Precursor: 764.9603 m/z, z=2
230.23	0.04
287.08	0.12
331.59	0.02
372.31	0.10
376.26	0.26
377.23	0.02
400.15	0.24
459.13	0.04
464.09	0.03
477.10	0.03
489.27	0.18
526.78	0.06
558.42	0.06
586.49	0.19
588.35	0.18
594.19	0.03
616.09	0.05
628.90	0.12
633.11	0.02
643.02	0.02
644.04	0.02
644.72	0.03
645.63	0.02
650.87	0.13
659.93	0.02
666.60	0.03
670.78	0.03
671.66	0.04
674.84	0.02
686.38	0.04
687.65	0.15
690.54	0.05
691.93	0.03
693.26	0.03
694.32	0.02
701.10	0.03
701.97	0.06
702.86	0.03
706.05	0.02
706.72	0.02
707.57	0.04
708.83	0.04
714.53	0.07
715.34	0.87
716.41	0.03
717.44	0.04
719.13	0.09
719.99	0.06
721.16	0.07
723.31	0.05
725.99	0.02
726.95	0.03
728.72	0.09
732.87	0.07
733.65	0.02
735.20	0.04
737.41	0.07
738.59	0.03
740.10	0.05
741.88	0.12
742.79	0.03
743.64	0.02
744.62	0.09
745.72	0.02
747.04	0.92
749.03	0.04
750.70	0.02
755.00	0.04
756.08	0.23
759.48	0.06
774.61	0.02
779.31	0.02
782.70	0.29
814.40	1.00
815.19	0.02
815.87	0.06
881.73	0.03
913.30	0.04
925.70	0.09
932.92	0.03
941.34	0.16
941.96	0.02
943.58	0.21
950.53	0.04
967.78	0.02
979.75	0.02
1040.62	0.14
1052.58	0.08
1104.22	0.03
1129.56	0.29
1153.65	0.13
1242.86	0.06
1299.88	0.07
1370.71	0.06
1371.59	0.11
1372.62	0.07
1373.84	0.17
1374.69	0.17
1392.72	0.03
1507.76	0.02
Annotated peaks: y1 = 376.26; y2 = 489.27; y4 = 717.44; y5 = 814.40; y6 = 943.58; b2 = 586.49; b3 = 715.34; b6 = 1040.62; b7 = 1153.65; a2 = 558.42; a3 = 687.65; b5 or y6-H2O = 925.70; precursor-H2O++ = 756.08; y1 iso1 = 377.23; b3 iso1 = 716.41
Potential peptides:
1. [TMT6plex]-NK[GG]EPLDIK[TMT6plex] (prob. 0.98)
Mods: a TMT 6/10/11-plex tag on the N-terminus, a diglycine remnant of ubiquitin on K2 and a TMT 6/10/11-plex tag on K8; Elemental formula: C62[13C]8H119N15[15N]2O20; Intensity explained: 38%; Protein match: Pre-mRNA-processing factor 31 (PRP31, P49704); Location: 185-192; Protein's organism: Saccharomyces cerevisiae; Neutral mass: 1527.906 Da; Order not shown by the fragments: N1-K2, L5-D6

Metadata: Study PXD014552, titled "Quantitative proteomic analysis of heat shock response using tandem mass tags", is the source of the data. In terms of species, the sample is from Saccharomyces cerevisiae. Recorded for this sample: run type: fraction series; method: TMT 2-plex, multinotch SPS-MS3, Orbitrap Fusion; fraction: super-fraction 6. Expect fragment mass errors of up to 0.5 m/z.